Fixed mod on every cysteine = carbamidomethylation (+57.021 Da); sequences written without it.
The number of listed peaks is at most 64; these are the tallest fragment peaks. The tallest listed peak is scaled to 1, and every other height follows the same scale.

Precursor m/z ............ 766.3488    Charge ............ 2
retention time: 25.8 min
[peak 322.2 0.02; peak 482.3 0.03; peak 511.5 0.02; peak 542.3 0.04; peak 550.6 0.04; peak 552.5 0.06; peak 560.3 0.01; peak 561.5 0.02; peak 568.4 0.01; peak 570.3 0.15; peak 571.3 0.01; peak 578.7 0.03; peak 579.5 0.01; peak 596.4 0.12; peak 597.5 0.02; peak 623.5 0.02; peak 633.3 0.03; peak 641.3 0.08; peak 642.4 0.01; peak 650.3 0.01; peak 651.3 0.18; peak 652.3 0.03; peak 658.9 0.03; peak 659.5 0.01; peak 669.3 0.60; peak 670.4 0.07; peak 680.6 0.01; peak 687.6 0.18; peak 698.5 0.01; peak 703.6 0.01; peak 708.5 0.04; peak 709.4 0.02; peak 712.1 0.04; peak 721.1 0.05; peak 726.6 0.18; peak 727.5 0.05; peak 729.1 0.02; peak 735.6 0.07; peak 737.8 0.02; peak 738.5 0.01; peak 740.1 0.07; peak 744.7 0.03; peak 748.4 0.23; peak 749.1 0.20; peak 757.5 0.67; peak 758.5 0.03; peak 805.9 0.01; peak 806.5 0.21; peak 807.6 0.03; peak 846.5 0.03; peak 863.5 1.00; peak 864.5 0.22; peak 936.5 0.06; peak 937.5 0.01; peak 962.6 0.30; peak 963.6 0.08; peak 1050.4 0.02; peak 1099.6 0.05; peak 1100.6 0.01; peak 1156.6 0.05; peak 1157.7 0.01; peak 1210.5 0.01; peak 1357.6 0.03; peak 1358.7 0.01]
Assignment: GTGCGHVGPINCFR, 99%
Modified residues: only the fixed ones
Monoisotopic mass: 1530.6820 Da
Precursor mass error: +0.7 ppm
Share of listed intensity explained: 80%
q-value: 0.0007
Cleavage: one end was not made by the enzyme
Residues the ladder does not order: G1-T2, P9-I10, C12-F13
Marked peaks:
| m/z | ion |
|---|---|
| 482.3 | y3+ |
| 596.4 | y4+ |
| 806.5 | y6+ |
| 863.5 | y7+ |
| 962.6 | y8+ |
| 1099.6 | y9+ |
| 550.6 | y9++ |
| 1156.6 | y10+ |
| 658.9 | y11++ |
| 687.6 | y12++ |
| 570.3 | b6+ |
| 669.3 | b7+ |
| 726.6 | b8+ |
| 936.5 | b10+ |
| 1357.6 | b13+ |
| 846.5 | y7-NH3+ |
| 651.3 | b7-H2O+ |
| 708.5 | b8-H2O+ |
| 542.3 | a6+ |
| 641.3 | a7+ |
| 757.5 | precursor-H2O++ |
| 571.3 | b6+ isotope |
| 597.5 | y4+ isotope |
| 670.4 | b7+ isotope |
| 727.5 | b8+ isotope |
| 807.6 | y6+ isotope |
| 864.5 | y7+ isotope |
| 937.5 | b10+ isotope |
| 963.6 | y8+ isotope |
| 1100.6 | y9+ isotope |
| 1157.7 | y10+ isotope |
| 1358.7 | b13+ isotope |

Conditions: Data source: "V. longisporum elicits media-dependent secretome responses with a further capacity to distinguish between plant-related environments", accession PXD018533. Taxon: Verticillium longisporum. Conditions of this sample: strain: Vl43; material: culture supernatant (exoproteome); medium: simulated xylem medium; time: 4 days in test medium after 4 days pre-culture. Digested with trypsin. How were the spectra acquired? On LTQ Orbitrap Velos, using CID. Expect fragment mass errors of up to 0.5 m/z.